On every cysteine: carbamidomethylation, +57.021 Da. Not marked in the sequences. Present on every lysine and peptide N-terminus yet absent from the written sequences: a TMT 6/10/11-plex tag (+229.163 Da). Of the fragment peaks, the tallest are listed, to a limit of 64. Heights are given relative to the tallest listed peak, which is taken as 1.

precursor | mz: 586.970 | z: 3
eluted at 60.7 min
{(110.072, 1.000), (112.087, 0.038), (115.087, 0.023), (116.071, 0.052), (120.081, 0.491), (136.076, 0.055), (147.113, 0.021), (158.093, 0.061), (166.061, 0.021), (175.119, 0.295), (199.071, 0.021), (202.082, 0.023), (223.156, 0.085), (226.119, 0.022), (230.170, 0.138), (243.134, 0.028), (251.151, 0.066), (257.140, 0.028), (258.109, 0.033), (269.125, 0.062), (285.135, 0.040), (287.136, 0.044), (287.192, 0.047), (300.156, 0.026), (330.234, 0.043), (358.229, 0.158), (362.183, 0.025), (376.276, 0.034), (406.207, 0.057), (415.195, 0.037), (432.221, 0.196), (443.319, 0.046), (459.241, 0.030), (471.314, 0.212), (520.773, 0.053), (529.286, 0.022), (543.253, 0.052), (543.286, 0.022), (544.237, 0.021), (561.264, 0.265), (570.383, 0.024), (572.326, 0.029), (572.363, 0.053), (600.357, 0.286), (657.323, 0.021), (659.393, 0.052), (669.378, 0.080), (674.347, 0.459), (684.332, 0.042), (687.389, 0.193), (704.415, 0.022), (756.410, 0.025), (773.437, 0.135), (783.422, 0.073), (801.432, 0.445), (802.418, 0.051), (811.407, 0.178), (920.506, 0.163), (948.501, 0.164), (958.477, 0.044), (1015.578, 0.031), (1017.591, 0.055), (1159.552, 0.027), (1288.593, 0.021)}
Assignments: y1 +R (175.119), y4 +GAE (432.221), y5 +E (561.264), y6 +L (674.347), y7 +H (811.407), y7^2 (406.207), y8 +F (958.477), y10 +SN (1159.552), y11 +E (1288.593), b1 +G (287.192), b2 +A (358.229), b3 +L (471.314), b4 +E (600.357), b5 +S (687.389), b6 +N (801.432), b7 +F (948.501), b8^2 +H (543.286), y1-17 (158.093), y2-17 (287.136), y4-17 (415.195), y5-18 (543.253), y5-17 (544.237), y6-17 (657.323), b5-18 (669.378), b6-18 (783.422), a2 (330.234), a3 (443.319), a4 (572.363), a5 (659.393), a6 (773.437), a7 (920.506), internal-SN (202.082), internal-HL-28 (223.156), internal-LE (243.134), internal-HL (251.151), internal-FH-28 (257.140), internal-EGA (258.109), internal-FH (285.135), internal-LEG (300.156), imm. H (110.072), imm. R-17 (112.087), imm. F (120.081), intact tag (230.170)
First choice: GALESNFHLEGAER
Estimated probability: 99%
Not ruled out: -
Elemental formula: C73[13C]4H120N21[15N]O25 | Explained intensity: 89% | From protein: Adipocyte plasma membrane-associated protein Hemomucin (Hmu, Q9VB46) | Location: 48-61 | Species: Drosophila melanogaster

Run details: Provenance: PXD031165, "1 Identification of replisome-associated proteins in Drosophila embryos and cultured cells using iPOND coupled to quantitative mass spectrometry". The origin of the sample is Drosophila melanogaster. Sample conditions: extract: iPOND streptavidin pull-down of EdU-labelled nascent chromatin; multiplexed conditions: EdU pulse and thymidine chase replicates. The protein sample was treated with trypsin for digestion. The data were collected using HCD fragmentation.